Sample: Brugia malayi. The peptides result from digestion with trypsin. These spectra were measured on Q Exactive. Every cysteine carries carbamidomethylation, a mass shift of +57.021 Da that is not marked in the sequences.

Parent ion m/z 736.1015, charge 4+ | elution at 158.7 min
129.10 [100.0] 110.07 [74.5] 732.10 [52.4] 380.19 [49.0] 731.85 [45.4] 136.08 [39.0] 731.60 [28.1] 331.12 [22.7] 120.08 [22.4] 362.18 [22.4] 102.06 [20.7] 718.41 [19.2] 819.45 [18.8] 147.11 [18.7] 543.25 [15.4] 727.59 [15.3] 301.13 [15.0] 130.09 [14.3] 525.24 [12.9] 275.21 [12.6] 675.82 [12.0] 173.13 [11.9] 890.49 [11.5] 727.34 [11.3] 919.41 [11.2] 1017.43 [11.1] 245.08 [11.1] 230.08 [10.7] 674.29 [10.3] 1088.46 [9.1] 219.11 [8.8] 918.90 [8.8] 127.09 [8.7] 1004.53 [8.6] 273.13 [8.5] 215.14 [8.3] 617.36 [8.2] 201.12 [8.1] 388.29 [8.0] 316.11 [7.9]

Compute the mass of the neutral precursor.
(m/z − 1.00728) × 4 = 2940.377 Da.

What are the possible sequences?
ELHYMVDEAYKVENDTNATTNDLKK
Confidence: confident, 99%

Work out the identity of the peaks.
102.06 -> a1, 110.07 -> immonium H, 129.10 -> y1-H2O, 130.09 -> y1-NH3, 136.08 -> immonium Y, 147.11 -> y1, 215.14 -> a2, 230.08 -> internal ND, 245.08 -> internal DE, 273.13 -> internal HY-CO, 275.21 -> y2, 301.13 -> internal HY, 316.11 -> internal DEA, 331.12 -> internal NDT, 362.18 -> b3-H2O, 380.19 -> b3, 388.29 -> y3, 525.24 -> b4-H2O, 543.25 -> b4, 617.36 -> y5, 674.29 -> b5, 718.41 -> y6, 731.60 -> precursor-H2O(4+), 731.85 -> precursor-NH3(4+), 732.10 -> precursor-NH3(4+) isotope, 819.45 -> y7, 890.49 -> y8, 918.90 -> b15(2+), 919.41 -> b15(2+) isotope, 1004.53 -> y9, 1017.43 -> b8, 1088.46 -> b9

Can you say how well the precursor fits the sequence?
Theoretical m/z = 736.1026, thus error = -1.4 ppm.